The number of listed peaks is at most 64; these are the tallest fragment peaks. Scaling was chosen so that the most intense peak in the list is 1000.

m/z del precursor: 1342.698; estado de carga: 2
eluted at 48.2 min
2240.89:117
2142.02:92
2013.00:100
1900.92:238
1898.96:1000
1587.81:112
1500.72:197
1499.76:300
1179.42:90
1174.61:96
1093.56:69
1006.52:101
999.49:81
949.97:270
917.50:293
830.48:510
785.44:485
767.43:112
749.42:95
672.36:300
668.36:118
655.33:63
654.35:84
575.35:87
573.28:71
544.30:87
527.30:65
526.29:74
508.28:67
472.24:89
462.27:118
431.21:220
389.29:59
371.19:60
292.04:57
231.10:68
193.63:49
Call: VTTEIQLPSQSPVEEQSPASLSSLR as its M+1 isotope, 90%
Elemental formula: C114H191N31O43 | Matched intensity: 72% | Bond coverage: 10 of 24 | Stretches of unproven order: V1-E4, P8-S11, P12-E14, E15-Q16, P18-S20, S22-R25
Fragment ions:
ion	m/z
int(TE)	231.10
int(EIQ)	371.19
b4	431.21
y4	462.27
int(TEIQ)	472.24
b5-18	526.29
b5	544.30
y5	575.35
b6-18	654.35
b6-17	655.33
b6	672.36
b7-18	767.43
b7	785.44
y8	830.48
y9	917.50
y18^2	949.97
y19^2	1006.52
y11	1174.61
y14	1499.76
y18	1898.96

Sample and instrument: The sample material stems from Homo sapiens. Digestion of the proteins employed trypsin. Which fragmentation method? HCD.